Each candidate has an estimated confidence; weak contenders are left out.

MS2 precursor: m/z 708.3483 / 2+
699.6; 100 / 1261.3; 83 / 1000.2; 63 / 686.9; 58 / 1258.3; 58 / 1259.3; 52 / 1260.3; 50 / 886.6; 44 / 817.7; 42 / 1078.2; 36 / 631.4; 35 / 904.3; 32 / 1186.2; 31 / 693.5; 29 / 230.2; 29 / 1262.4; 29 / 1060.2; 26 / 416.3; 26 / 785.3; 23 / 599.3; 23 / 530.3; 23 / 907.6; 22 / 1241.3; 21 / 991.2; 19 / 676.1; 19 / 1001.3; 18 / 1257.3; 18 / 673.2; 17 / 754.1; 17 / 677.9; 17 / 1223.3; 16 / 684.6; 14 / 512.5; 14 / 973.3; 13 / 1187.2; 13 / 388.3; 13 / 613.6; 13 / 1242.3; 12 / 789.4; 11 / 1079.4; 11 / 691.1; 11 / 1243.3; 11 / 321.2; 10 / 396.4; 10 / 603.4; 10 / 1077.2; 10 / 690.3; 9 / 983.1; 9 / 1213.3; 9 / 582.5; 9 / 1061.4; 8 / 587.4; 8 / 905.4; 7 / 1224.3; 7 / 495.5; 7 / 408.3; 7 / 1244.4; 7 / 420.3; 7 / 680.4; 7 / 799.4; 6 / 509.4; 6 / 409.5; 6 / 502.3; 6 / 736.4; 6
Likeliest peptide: (+229.16)-WNTWSSSYR
Est. probability: 0.99
Monoisotopic mass: 1414.6833 Da
Precursor error: -0.9 ppm
Cleavages seen: 6 of 8
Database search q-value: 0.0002
From protein: Beta-crystallin B1 (CRYBB1, P53674)
Protein's organism: Homo sapiens
Marked peaks: 599.3 y5 | 785.3 y6 | 886.6 y7 | 1000.2 y8 | 416.3 b1 | 530.3 b2 | 631.4 b3 | 904.3 b5 | 1078.2 b7 | 408.3 y3-NH3 | 799.4 b4-H2O | 388.3 a1 | 502.3 a2 | 603.4 a3 | 789.4 a4 | 699.6 precursor-H2O^2 | 905.4 b5 13C | 1001.3 y8 13C | 1079.4 b7 13C

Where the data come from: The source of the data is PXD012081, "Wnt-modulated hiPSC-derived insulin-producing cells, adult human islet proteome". The sample originates from Homo sapiens. Sample details: run type: fraction series; material: hiPSC-derived pancreatic endocrine cells and adult pancreatic islets (mixed in TMT pool); extract: basic pH reversed-phase peptide fraction. Proteins were digested with trypsin. Measured on Orbitrap Fusion (CID). Fragment tolerance: 0.5 m/z.